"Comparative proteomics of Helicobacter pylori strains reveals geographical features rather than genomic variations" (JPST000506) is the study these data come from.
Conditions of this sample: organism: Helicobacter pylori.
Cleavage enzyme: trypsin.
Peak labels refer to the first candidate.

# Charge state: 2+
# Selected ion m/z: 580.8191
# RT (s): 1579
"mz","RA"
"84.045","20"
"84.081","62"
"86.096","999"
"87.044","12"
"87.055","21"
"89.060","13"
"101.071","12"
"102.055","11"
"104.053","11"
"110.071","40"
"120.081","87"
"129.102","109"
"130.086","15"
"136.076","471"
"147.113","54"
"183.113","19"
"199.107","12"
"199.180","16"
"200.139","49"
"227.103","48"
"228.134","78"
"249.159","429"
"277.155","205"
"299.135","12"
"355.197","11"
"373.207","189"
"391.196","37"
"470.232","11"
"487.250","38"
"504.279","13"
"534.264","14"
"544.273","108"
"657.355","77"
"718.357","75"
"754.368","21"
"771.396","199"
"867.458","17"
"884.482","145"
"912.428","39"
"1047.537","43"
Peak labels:
ion	m/z
y1 +K	147.113
y3 +PE	373.207
y4 +N	487.250
y5 +G	544.273
y6 +I	657.355
y7 +N	771.396
y8 +I	884.482
y9 +Y	1047.537
b2 +IY	277.155
b4 +IN	504.279
y1-H2O	129.102
y1-NH3	130.086
y3-H2O	355.197
y7-NH3	754.368
a2	249.159
internal PE-CO	199.107
internal IN-CO	200.139
internal PE	227.103
internal IN	228.134
internal YIN	391.196
imm E-H2O	84.045
imm K-NH3	84.081
imm L/I	86.096
imm N	87.055
imm E	102.055
imm Y	136.076
Best match: IYINIGNPEK, 0.99
PTMs: none | Molecular formula: C53H85N13O16 | Monoisotopic mass: 1159.6237 Da | Precursor mass error: -0.1 ppm | Explained intensity: 90% | Cleavages seen: 8 of 9 | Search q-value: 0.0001 | Species: Helicobacter pylori | Precursor neutral mass: 1159.624 Da